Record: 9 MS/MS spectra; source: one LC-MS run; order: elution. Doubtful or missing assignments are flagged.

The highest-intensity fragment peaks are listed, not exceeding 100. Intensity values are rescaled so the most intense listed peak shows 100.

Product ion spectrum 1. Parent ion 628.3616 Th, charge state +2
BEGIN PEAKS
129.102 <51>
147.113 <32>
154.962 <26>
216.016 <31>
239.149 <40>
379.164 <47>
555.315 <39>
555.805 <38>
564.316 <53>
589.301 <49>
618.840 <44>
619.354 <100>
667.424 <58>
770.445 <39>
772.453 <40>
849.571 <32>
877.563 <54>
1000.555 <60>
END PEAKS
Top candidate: VRPSVKPICEK (very likely, 90%)
PTMs: none; Theoretical neutral mass: 1254.7118 Da; Precursor error: -2.5 ppm; From protein: Large ribosomal subunit protein bL36 (rpmJ, A0A4P9CAA2)
Fragment matches:
  129.10 y1-H2O
  147.11 y1
  239.15 b2-NH3
  379.16 y3
  555.32 b10(2+)
  589.30 y5
  619.35 precursor-H2O(2+)
  667.42 b6
  849.57 a8
  877.56 b8
  1000.56 y9

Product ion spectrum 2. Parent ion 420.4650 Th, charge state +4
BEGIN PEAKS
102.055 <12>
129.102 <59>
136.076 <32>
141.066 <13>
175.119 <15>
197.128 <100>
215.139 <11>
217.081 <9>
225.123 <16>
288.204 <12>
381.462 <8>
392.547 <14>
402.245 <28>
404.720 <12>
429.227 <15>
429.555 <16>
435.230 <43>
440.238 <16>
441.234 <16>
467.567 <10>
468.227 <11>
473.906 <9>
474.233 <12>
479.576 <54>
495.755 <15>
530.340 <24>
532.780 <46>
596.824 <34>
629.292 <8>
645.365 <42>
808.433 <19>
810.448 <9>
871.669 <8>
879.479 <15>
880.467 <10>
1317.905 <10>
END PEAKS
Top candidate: ELDEKGQAYDKNIR (near certain, 99%)
PTMs: none; Theoretical neutral mass: 1677.8322 Da; Precursor error: -0.8 ppm; From protein: Phosphoenolpyruvate-protein phosphotransferase (ptsP, A0A4P9CE02)
Fragment matches:
  102.06 a1
  136.08 immonium Y
  175.12 y1
  215.14 a2
  225.12 b2-H2O
  288.20 y2
  402.25 y3
  404.72 y6(2+)
  440.24 y7(2+)
  441.23 y11(3+)
  479.58 y12(3+)
  495.76 y8-NH3(2+)
  530.34 y4
  532.78 y9(2+)
  596.82 y10(2+)
  645.37 y5
  808.43 y6
  879.48 y7

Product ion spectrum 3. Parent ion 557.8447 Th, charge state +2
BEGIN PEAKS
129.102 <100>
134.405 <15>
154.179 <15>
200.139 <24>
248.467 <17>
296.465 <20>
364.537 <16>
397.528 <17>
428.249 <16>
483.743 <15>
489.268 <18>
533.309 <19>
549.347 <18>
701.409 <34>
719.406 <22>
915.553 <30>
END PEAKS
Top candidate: AKTIIVEVNK (very likely, 90%)
PTMs: none; Theoretical neutral mass: 1113.6758 Da; Precursor error: -0.8 ppm; From protein: Butyryl-CoA:acetate CoA-transferase (CPZ25_020360, A0A4P9CD14)
Fragment matches:
  129.10 y1-H2O
  200.14 b2
  489.27 y4
  701.41 y6
  915.55 y8

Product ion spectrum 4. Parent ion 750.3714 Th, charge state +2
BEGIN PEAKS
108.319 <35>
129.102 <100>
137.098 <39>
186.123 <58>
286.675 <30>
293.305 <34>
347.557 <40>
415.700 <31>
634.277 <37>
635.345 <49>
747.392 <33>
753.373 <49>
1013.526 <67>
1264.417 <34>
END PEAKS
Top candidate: DDAGKFIGEYKEK (very likely, 90%)
PTMs: none; Theoretical neutral mass: 1498.7304 Da; Precursor error: -1.4 ppm; From protein: Pyruvate, phosphate dikinase (CPZ25_001755, A0A4V1GLK3)
Fragment matches:
  129.10 y1-H2O
  634.28 b6
  635.35 y11(2+)
  753.37 y6
  1013.53 y8

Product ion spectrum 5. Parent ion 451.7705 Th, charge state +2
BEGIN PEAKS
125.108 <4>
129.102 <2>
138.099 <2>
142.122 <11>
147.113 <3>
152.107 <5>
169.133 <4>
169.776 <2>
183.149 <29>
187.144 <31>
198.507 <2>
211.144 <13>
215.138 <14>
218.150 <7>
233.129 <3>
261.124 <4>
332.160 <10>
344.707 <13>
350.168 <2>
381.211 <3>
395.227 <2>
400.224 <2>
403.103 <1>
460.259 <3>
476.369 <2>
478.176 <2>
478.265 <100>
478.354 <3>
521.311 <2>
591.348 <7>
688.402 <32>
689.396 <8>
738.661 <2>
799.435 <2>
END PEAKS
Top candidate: LTPIPYAK (near certain, 99%)
PTMs: none; Theoretical neutral mass: 901.5273 Da; Precursor error: -0.9 ppm; From protein: Ferritin-like domain-containing protein (CPZ25_010205, A0A4P9C889)
Fragment matches:
  129.10 y1-H2O
  147.11 y1
  183.15 int. PI-CO
  187.14 a2
  211.14 int. PI
  215.14 b2
  218.15 y2
  233.13 int. PY-CO
  261.12 int. PY
  332.16 int. PYA
  344.71 y6(2+)
  381.21 y3
  395.23 y7(2+)
  478.27 y4
  591.35 y5
  688.40 y6

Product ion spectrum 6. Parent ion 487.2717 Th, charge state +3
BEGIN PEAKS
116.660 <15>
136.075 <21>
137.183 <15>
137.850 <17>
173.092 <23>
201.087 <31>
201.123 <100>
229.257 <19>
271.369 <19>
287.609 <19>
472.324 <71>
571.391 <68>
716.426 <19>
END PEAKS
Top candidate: AYAQNGANVVLLAR (toss-up, 60%)
Fragment matches:
  136.08 immonium Y
  472.32 y4
  571.39 y5

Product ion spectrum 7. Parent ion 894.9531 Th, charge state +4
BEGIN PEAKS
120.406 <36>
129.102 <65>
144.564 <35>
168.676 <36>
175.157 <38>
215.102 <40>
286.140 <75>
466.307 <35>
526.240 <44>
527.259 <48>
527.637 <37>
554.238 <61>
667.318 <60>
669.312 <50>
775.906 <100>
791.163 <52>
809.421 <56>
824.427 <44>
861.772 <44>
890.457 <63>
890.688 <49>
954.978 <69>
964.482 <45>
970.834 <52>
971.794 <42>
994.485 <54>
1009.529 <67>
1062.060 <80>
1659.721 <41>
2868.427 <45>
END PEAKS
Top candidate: DVAMHIAAANPTYVSKEEVPEAEVEHEKEILK (very likely, 90%)
PTMs: none; Theoretical neutral mass: 3575.7818 Da; Precursor error: +0.4 ppm; From protein: Elongation factor Ts (tsf, A0A2A5TA19)
Fragment matches:
  129.10 y1-H2O
  215.10 b2
  286.14 b3
  526.24 a5
  554.24 b5
  667.32 b6
  669.31 b13-H2O(2+)
  775.91 y13(2+)
  861.77 y22(3+)
  890.46 precursor-H2O(4+)
  890.69 precursor-NH3(4+)
  964.48 b18(2+)
  970.83 y26(3+)
  994.49 b10
  1009.53 y17-H2O(2+)
  1062.06 y18(2+)

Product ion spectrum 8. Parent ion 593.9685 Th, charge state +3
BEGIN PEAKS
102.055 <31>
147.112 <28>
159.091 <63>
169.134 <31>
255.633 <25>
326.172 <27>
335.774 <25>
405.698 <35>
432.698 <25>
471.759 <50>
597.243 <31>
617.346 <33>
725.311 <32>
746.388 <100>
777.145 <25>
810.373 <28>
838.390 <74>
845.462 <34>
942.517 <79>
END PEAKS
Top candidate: AGWDTHGLPVEIEVEK (very likely, 90%)
PTMs: none; Theoretical neutral mass: 1778.8839 Da; Precursor error: -0.1 ppm; From protein: Isoleucine--tRNA ligase (ileS, A0A4P9CAJ8)
Fragment matches:
  102.06 immonium E
  147.11 y1
  159.09 immonium W
  326.17 int. PVE
  471.76 y8(2+)
  617.35 y5
  725.31 b7
  746.39 y6
  838.39 b8
  845.46 y7
  942.52 y8

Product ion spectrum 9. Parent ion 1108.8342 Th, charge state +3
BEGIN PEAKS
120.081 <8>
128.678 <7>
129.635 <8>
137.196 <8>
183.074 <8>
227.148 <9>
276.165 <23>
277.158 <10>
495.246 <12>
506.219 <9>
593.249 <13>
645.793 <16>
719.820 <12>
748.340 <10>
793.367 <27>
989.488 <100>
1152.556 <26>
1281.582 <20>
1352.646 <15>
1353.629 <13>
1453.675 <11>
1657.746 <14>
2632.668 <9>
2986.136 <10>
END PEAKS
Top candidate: YIVENEGLDGEAMM[Oxidation]VGFTAEYPVSLSDDTR (toss-up, 50%); or YIVENEGLDGEAM[Oxidation]MVGFTAEYPVSLSDDTR (toss-up, 40%)
The site of the modification is ambiguous.
From protein: Rubrerythrin family protein (CPZ25_011190, A0A4P9C8N2)
Fragment matches (best match):
  120.08 immonium F
  276.17 y2
  277.16 b2
  495.25 y9(2+)
  506.22 y4
  593.25 y5
  748.34 b6
  793.37 y7
  989.49 y9
  1152.56 y10
  1281.58 y11
  1352.65 y12
  1453.68 y13
  1657.75 y15

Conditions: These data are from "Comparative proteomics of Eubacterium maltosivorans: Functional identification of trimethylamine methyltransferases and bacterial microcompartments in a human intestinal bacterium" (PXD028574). Material from Eubacterium maltosivorans was analysed. Eubacterium maltosivorans, a human gut bacterium, was grown on different quaternary amines (carnitine, choline, betaine) and a further condition to identify proteins such as trimethylamine methyltransferases and bacterial microcompartment proteins involved in their degradation. Each condition was done in two biological replicates and analysed by shotgun proteomics. Cell pellets were sonicated, reduced (DTT), denatured (urea), alkylated (acrylamide), cleaned up by PAC on speedbeads, trypsin-digested overnight; peptides analysed by nanoLC-MS/MS on an Orbitrap Exploris 480. The sample: material: cells; medium: basal medium with 2.5 g/L peptone and 2.5 g/L yeast extract; time: late exponential phase. Digestion enzyme: trypsin. Fragmentation by HCD; spectra measured on Orbitrap Exploris 480.